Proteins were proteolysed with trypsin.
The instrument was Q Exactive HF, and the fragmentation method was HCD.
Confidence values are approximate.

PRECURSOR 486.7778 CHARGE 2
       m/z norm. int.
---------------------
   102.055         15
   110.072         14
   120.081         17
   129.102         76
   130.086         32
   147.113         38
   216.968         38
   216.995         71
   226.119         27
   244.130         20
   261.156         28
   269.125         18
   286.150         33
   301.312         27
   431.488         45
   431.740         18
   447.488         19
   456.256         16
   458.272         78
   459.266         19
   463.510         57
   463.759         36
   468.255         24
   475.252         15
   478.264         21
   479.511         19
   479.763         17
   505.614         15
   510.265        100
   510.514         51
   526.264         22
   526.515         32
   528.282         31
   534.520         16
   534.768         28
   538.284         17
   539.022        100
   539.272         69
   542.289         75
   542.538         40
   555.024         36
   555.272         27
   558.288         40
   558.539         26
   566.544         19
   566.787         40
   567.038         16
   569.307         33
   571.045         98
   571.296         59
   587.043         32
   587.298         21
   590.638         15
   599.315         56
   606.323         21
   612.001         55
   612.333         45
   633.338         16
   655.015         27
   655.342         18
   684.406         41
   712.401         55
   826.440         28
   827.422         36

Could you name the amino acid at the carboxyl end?
Residue: lysine (K).

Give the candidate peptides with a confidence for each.
RELEALNK, very high

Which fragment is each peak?
y1 (147.113), y2 (261.156), b2 (286.150), b4 (528.282), b5 (599.315), b6 (712.401), b7 (826.440), y1-18 (129.102), y1-17 (130.086), y2-17 (244.130), b2-17 (269.125), b4-18 (510.265), a6 (684.406), prec-17^2 (478.264), Imm-E (102.055)

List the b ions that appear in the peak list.
b2, b4, b5, b6 and b7.

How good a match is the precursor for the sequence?
The error is +1.1 ppm, given a calculated m/z of 486.7773.

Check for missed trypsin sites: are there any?
1, C-terminal to R1.

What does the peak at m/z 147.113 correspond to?
The signal at m/z 147.113 is annotated y1: the last residue (K), charge 1+.